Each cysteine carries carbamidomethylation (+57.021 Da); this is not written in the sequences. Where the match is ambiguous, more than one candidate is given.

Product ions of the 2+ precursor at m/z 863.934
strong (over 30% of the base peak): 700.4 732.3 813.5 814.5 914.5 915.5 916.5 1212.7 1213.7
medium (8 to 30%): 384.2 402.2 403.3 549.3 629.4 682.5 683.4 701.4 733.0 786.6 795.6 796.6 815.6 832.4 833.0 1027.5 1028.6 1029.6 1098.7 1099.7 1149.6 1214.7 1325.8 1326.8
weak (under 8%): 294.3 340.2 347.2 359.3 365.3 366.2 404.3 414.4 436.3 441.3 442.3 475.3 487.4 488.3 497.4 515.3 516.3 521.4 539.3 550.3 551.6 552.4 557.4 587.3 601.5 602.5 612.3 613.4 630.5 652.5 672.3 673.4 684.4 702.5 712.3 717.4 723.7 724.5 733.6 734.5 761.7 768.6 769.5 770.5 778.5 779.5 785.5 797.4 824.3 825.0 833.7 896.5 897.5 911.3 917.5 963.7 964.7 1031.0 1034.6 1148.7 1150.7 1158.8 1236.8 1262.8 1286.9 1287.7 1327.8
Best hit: TYHINAIPTFQM[Oxidation]FK
Match confidence: 0.99
Competing matches: none close
PTMs: oxidation on M12
Calculated mass: 1725.8549 Da
Intensity explained: 44%
Protein's organism: Sus scrofa
Ion assignments: y2 +FK (294.3), y3 +M[Oxidation] (441.3), y7 (914.5), y8 +I (1027.5), y9 +A (1098.7), y10 +N (1212.7), y11 +I (1325.8), y12++ +H (732.3), b3 +TYH (402.2), b4 +I (515.3), b5 +N (629.4), b6 +A (700.4), b7 +I (813.5), y4-NH3 (552.4), y7-H2O (896.5), y7-NH3 (897.5), b3-H2O (384.2), b4-H2O (497.4), b5-NH3 (612.3), b6-H2O (682.5), b6-NH3 (683.4), a4 (487.4), a5 (601.5), a6 (672.3), a7 (785.5), b5 M+1 (630.5), b6-NH3 M+1 (684.4), b6 M+1 (701.4), y9 M+1 (1099.7)

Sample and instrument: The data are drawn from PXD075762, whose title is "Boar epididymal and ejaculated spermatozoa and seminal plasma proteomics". The sample was sourced from Sus scrofa domesticus. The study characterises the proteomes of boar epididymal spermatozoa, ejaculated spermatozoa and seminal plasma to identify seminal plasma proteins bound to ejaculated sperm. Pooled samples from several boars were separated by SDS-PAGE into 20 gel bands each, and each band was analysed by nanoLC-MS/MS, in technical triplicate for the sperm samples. Recorded for this sample: strain: Pietrain; material: epididymal spermatozoa; health: mature fertile; fraction: gel band 18; extract: SDS extraction, SDS-PAGE in-gel tryptic digest. Proteolysis: trypsin. Precursors were fragmented using CID; instrument: LTQ Orbitrap Velos. Low-resolution MS/MS; allow 0.5 m/z on fragment masses.